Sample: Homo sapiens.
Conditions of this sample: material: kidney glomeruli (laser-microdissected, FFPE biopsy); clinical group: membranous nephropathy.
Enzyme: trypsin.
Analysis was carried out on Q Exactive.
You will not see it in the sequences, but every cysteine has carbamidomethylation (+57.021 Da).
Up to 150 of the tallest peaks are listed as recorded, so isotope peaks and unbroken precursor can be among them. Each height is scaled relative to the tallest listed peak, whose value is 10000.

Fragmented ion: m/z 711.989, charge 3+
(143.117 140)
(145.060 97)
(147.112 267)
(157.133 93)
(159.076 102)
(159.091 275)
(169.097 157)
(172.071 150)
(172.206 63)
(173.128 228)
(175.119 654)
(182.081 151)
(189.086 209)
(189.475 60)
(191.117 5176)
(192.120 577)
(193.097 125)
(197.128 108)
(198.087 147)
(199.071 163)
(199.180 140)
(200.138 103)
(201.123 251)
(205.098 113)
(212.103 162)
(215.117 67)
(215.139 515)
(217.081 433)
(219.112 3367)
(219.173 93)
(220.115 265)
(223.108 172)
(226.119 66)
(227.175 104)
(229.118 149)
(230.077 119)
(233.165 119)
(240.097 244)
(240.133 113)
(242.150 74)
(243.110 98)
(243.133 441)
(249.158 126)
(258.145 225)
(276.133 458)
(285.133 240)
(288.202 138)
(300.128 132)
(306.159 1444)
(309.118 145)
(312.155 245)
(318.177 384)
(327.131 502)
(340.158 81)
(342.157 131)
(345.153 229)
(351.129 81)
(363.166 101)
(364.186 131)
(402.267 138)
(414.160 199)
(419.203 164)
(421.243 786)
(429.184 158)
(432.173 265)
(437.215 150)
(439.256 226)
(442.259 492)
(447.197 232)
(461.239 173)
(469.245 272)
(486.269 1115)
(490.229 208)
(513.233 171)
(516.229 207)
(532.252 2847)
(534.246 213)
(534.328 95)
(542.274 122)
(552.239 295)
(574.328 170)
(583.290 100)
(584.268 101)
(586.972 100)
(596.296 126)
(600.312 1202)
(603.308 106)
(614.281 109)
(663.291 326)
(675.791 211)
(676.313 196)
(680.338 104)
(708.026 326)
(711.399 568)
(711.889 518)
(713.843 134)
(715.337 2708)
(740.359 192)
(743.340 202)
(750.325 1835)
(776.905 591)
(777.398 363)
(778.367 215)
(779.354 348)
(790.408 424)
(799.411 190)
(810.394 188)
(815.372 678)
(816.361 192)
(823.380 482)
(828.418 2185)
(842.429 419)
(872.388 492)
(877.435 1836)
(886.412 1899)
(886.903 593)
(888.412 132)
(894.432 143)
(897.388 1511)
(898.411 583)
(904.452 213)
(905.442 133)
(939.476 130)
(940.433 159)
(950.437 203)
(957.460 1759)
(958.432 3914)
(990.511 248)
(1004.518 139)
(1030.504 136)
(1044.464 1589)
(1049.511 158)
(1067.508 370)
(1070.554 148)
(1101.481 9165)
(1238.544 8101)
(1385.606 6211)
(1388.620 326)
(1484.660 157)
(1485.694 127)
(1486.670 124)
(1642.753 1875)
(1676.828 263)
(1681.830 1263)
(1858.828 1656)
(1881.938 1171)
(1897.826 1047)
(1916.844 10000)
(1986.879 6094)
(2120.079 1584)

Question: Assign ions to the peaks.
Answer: 145.060 -> int(GS), 159.076 -> int(SA), 175.119 -> y1, 189.086 -> int(SE-CO), 191.117 -> a2, 192.120 -> a2+i, 199.071 -> int(SE-H2O), 205.098 -> int(GF), 217.081 -> int(SE), 219.112 -> b2, 220.115 -> b2+i, 240.133 -> int(SAV-H2O), 258.145 -> int(SAV), 276.133 -> b3, 285.133 -> int(FH), 306.159 -> y2, 342.157 -> int(FHG), 345.153 -> b4-H2O, 363.166 -> b4, 532.252 -> y4, 663.291 -> y5, 750.325 -> y6, 778.367 -> y13²⁺, 897.388 -> y7, 958.432 -> y17²⁺, 1044.464 -> y8, 1101.481 -> y9, 1238.544 -> y10, 1385.606 -> y11, 1484.660 -> y12, 1642.753 -> y14, 1858.828 -> y16, 1897.826 -> y17-H2O, 1986.879 -> y18

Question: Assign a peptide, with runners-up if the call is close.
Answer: FAGSESAVFHGFFSMPEMR 99%

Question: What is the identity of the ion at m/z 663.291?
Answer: m/z 663.291, ion y5, the last 5 residues (MPEMR), charge 1+.

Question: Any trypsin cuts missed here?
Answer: No.

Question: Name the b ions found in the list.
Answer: b2, b3 and b4.